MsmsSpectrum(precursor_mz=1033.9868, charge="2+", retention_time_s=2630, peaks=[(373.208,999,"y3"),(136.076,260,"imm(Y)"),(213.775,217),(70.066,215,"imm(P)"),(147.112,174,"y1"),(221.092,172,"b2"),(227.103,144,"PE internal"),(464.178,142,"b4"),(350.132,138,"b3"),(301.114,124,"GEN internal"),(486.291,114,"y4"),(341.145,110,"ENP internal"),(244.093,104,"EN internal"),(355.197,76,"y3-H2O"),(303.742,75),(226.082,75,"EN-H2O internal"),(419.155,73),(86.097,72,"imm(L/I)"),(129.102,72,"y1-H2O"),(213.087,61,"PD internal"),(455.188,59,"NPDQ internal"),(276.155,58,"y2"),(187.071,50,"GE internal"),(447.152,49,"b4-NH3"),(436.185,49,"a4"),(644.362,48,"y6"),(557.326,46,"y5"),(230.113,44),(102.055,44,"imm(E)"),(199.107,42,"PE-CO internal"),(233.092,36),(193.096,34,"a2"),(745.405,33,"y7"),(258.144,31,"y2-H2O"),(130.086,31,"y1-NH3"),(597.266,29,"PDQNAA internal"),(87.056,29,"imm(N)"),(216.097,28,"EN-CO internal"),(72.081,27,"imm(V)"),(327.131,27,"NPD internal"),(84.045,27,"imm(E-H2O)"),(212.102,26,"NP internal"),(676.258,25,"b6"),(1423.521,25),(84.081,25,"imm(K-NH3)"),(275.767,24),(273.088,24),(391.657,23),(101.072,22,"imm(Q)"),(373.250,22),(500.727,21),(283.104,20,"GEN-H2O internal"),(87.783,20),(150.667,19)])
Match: YGENPDQNAAVYTSALPEK, near certain, 99%
Modified residues: none | Theoretical neutral mass: 2065.9593 Da | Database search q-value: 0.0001 | From protein: Bifunctional purine biosynthesis protein PurH (purH, A0A3F3H2U7) | Precursor neutral mass: 2065.959 Da | Residues the ladder does not order: Y1-G2, P5-D6, Q7-Y12

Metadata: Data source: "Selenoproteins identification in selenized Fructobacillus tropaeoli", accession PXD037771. The sample under study is from Fructobacillus tropaeoli. Digestion protease: trypsin. Tandem mass spectra were obtained on Q Exactive HF by means of HCD fragmentation.